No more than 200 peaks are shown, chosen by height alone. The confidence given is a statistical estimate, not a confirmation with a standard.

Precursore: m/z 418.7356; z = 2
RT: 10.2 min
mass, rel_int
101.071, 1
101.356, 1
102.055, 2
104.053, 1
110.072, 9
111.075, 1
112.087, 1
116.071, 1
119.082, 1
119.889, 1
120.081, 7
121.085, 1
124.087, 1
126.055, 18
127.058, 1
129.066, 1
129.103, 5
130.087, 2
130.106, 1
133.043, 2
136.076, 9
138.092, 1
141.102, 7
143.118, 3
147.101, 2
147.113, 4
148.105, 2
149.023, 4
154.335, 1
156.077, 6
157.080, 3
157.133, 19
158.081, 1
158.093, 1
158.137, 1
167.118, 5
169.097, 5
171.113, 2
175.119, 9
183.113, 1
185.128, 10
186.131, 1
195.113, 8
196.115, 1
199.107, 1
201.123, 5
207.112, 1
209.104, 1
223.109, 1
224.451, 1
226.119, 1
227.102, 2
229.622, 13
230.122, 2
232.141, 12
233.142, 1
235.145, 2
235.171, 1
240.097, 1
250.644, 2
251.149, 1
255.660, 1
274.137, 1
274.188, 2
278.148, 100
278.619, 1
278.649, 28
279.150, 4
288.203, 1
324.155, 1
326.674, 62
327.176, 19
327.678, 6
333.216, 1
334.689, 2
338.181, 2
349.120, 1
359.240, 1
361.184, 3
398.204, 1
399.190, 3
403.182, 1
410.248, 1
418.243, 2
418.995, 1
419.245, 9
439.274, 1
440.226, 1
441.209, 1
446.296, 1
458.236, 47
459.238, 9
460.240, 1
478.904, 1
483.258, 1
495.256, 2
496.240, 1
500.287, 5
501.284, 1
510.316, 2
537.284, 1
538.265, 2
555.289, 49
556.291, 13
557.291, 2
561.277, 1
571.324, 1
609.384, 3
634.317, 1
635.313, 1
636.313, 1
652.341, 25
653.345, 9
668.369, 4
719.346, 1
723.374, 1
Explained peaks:
175.12  y(1) +R
232.14  y(2) +G
361.18  y(3) +E
458.24  y(4) +P
229.62  y(4)++
555.29  y(5) +P
278.15  y(5)++
652.34  y(6) +P
326.67  y(6)++
723.37  y(7) +A
185.13  b(2) +LA
158.09  y(1)-NH3
440.23  y(4)-H2O
441.21  y(4)-NH3
537.28  y(5)-H2O
538.27  y(5)-NH3
635.31  y(6)-NH3
167.12  b(2)-H2O
157.13  a(2)
141.10  int. AP-CO
169.10  int. AP
195.11  int. PP
199.11  int. PE-CO
227.10  int. PE
324.16  int. PPE
102.06  imm. E
112.09  imm. R-NH3
158.14  a(2) M+1
186.13  b(2) M+1
196.12  int. PP M+1
230.12  y(4)++ M+1
233.14  y(2) M+1
278.65  y(5)++ M+1
279.15  y(5)++ M+2
327.18  y(6)++ M+1
327.68  y(6)++ M+2
459.24  y(4) M+1
460.24  y(4) M+2
556.29  y(5) M+1
557.29  y(5) M+2
636.31  y(6)-NH3 M+1
653.35  y(6) M+1
Candidate sequences: {"LAPPPEGR": "firm, 99%"}
Mods: none
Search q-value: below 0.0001
Protein's organism: Chlamydomonas reinhardtii
Neutral mass: 835.457 Da
Residues the ladder does not order: none

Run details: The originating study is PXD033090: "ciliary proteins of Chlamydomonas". This one is from Chlamydomonas reinhardtii. Digestion protease: trypsin. Measured on Q Exactive HF (HCD).